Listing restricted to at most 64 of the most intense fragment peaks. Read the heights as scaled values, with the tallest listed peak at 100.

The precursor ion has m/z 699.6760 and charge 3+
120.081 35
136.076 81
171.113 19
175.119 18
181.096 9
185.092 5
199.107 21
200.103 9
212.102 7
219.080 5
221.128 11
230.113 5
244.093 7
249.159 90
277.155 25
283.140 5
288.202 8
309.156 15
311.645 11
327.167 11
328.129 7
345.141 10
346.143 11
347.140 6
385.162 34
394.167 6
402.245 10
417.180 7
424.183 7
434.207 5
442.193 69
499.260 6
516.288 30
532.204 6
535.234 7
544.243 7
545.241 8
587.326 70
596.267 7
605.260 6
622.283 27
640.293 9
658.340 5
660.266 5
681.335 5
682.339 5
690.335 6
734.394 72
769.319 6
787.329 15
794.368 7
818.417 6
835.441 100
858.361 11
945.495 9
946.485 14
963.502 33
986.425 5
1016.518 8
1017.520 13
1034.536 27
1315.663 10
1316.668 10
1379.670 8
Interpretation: LYPTQDPTM(ox)AQTFANNLR
Confidence: high
Also possible: none found
PTMs: oxidation on M9; Calculated monoisotopic mass: 2095.9997 Da; Precursor error: +3.1 ppm; Explained intensity: 79%; Bond coverage: 11 of 17; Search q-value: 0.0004; Neutral mass: 2096.006 Da
Fragment annotation:
120.08  immonium F
136.08  immonium Y
171.11  int PT-CO
175.12  y1
181.10  int PT-H2O
199.11  int PT
200.10  int AQ
212.10  int TQ-H2O
219.08  int M(ox)A
230.11  int TQ
244.09  int QD
249.16  a2
277.16  b2
288.20  y2
309.16  int PTQ-H2O
327.17  int PTQ
345.14  int TQD
346.14  int PTM(ox)
347.14  int M(ox)AQ
402.25  y3
417.18  int PTM(ox)A
442.19  int PTQD
499.26  y4-NH3
516.29  y4
545.24  int PTM(ox)AQ
587.33  y5
640.29  int PTQDPT
658.34  y12-CH4SO++
681.34  y12-H2O++
690.34  y12++
734.39  y6
818.42  y7-NH3
835.44  y7
945.50  y8-H2O
963.50  y8
1016.52  y9-H2O
1017.52  y9-NH3
1034.54  y9
1379.67  y12

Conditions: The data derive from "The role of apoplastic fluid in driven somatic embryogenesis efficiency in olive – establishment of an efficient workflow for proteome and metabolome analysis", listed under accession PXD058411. The sample material stems from Olea europaea subsp. europaea. Conditioned medium centrifuged, filtered (0.45/0.22 µm), lyophilized, TCA/acetone precipitated (or loaded directly), S-Trap trypsin digestion, C18 StageTip cleanup; nanoLC on 50 cm C18, 90 min gradient, Orbitrap Exploris 240 positive DDA top20 HCD. Recorded for this sample: strain: cultivar Galega vulgar, embryogenic line; material: conditioned culture medium (secretome). Protease: trypsin. Acquisition instrument: Orbitrap Exploris 240.